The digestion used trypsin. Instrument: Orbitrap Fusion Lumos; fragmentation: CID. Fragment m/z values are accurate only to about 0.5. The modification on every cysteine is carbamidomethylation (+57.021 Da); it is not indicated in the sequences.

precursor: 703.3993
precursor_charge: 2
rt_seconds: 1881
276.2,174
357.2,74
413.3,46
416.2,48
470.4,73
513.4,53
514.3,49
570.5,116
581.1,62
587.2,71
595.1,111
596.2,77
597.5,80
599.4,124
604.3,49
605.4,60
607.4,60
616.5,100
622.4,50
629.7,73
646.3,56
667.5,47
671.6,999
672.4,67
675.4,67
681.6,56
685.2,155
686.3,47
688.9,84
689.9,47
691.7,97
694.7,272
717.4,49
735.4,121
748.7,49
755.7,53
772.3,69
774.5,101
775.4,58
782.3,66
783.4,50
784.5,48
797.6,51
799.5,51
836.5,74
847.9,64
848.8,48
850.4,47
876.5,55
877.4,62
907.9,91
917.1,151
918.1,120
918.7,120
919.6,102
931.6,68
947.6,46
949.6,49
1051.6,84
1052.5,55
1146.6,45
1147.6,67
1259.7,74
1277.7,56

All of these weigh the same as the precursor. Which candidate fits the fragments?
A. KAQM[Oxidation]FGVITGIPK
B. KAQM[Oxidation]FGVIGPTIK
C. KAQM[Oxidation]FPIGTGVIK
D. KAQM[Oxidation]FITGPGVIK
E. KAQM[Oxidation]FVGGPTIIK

Candidate D, KAQM[Oxidation]FITGPGVIK.

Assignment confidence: 99%
Interpreted peaks:
671.6	y7
694.7	prec-H2O 2+
735.4	b6
570.5	y6
595.1	y11-H2O 2+
836.5	b7
931.6	y9
672.4	y7 isotope
605.4	b5-NH3
1277.7	y12
876.5	b8-NH3
513.4	y5
622.4	b5
717.4	b6-H2O
604.3	b5-H2O
416.2	y4
1146.6	b11